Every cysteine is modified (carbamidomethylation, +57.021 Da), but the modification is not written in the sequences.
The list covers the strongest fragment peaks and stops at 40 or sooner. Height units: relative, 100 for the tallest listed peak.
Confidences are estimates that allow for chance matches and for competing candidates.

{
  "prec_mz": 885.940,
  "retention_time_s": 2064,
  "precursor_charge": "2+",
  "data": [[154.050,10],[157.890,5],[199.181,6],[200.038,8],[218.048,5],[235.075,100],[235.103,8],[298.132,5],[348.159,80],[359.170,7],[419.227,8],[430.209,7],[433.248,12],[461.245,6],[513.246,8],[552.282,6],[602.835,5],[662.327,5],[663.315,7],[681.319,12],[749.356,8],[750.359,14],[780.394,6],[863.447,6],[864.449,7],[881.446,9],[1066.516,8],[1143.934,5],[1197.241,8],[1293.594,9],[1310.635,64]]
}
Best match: SM[Oxidation]IIPFNATVEQYNK (very high, 99%)
Formula: C79H123N19O25S; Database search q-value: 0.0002; Neutral mass: 1769.865 Da
Ions assigned: {"235.075": "b2", "348.159": "b3", "359.170": "int PFN", "430.209": "int PFNA", "433.248": "a4", "461.245": "b4", "552.282": "y4", "663.315": "y5-H2O", "681.319": "y5", "780.394": "y6", "881.446": "y7", "1066.516": "y9", "1293.594": "y11-NH3", "1310.635": "y11"}

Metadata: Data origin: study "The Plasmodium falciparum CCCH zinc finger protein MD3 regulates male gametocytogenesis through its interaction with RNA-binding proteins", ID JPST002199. The study asks how the CCCH zinc finger protein MD3 controls male gametocyte development in Plasmodium falciparum. Proximity labelling (BioID) of MD3 in gametocytes, followed by mass spectrometry of the biotinylated proteins, was used to map its interaction network. Sample details: organism: Plasmodium falciparum. Proteins were cut into peptides with trypsin. For these spectra the fragmentation method was HCD.